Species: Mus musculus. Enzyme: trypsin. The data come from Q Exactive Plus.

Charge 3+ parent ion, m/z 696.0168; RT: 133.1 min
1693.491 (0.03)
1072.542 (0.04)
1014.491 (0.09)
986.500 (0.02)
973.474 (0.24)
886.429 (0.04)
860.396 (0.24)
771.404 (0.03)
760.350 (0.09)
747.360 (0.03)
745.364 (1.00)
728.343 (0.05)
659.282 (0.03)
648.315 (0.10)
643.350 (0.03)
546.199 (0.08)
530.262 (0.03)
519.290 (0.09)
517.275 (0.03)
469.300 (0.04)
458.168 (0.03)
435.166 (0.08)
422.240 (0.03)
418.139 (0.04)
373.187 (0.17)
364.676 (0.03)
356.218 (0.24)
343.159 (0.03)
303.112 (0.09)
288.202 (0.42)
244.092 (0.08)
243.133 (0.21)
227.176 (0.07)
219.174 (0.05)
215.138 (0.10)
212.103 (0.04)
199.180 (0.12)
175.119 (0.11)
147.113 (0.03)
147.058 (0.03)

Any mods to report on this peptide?
Yes, this peptide carries propionamide on C5.

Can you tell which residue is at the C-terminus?
Arginine, R.

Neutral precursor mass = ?
The neutral mass is 2085.029 Da, from (m/z − 1.00728) × 3.

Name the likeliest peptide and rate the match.
* IELLC[+71.0371]QDQVLDPNMDLR, high, 90%

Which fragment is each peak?
745.364 -> y6 | 288.202 -> y2 | 356.218 -> b3 | 860.396 -> y7 | 973.474 -> y8 | 243.133 -> b2 | 373.187 -> y6++ | 199.180 -> int(LL-CO) | 175.119 -> y1 | 648.315 -> y5 | 215.138 -> a2 | 1014.491 -> b8 | 303.112 -> int(C[+71.0371]Q) | 244.092 -> int(QD) | 546.199 -> int(C[+71.0371]QDQ) | 227.176 -> int(LL) | 728.343 -> y6-NH3 | 418.139 -> int(C[+71.0371]QD) | 212.103 -> int(PN) | 469.300 -> b4 | 886.429 -> b7 | 1072.542 -> y9 | 343.159 -> int(DQV) | 643.350 -> b5 | 771.404 -> b6 | 458.168 -> int(DPNM) | 530.262 -> int(ELLC[+71.0371]) | 364.676 -> y6-NH3++ | 986.500 -> a8

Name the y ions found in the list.
y1, y2, y5, y6, y7, y8 and y9.

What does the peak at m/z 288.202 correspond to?
Peak m/z 288.202 -> y2: the last 2 residues (LR), charge 1+.

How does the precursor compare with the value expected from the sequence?
Using the theoretical m/z of 696.0151, one obtains an error of +2.4 ppm.

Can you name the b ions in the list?
b2, b3, b4, b5, b6, b7 and b8.